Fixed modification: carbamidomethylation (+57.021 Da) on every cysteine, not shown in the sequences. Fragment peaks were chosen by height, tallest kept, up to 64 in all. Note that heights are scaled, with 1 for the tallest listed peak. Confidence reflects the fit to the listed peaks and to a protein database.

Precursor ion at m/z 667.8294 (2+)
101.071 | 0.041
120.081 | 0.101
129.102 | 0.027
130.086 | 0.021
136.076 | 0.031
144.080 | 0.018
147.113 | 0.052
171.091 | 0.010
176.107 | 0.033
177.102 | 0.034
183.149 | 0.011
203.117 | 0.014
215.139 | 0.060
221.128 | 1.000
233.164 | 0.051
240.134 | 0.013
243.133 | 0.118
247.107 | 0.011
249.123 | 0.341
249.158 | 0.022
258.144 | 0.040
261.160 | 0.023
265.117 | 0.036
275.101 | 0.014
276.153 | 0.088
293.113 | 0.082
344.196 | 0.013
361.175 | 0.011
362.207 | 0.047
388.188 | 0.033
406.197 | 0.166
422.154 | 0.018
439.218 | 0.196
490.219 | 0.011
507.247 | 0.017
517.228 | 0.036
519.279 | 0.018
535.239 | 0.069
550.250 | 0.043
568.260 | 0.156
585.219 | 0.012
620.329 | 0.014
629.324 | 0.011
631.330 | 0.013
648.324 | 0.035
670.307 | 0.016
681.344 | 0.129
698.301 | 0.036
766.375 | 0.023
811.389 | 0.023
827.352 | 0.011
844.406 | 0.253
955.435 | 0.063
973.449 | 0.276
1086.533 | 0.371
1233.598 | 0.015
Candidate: TFLEYLEYEK (confidence 99%)
Elemental formula: C64H91N11O20; Explained intensity: 89%; Backbone bonds with an ion: 9 of 9; Measured neutral mass: 1333.644 Da; Residues whose order the peaks leave open: none
Annotation: y1 147.11 | y2 276.15 | y3 439.22 | y4 568.26 | y5 681.34 | y6 844.41 | y7 973.45 | y8 1086.53 | y9 1233.60 | b2 249.12 | b3 362.21 | y1-H2O 129.10 | y1-NH3 130.09 | y2-H2O 258.14 | y4-H2O 550.25 | y7-H2O 955.44 | b3-H2O 344.20 | a2 221.13 | LE-CO internal 215.14 | FL-CO internal 233.16 | LE internal 243.13 | FL internal 261.16 | EY-CO internal 265.12 | EY-H2O internal 275.10 | EY internal 293.11 | LEY-H2O internal 388.19 | LEY internal 406.20 | EYE internal 422.15 | LEYL internal 519.28 | EYLE internal 535.24 | Imm-F 120.08 | Imm-Y 136.08

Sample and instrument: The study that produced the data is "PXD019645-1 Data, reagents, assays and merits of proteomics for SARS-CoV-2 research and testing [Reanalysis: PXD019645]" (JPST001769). Digestion protease: trypsin. Recorded on Orbitrap Fusion Lumos.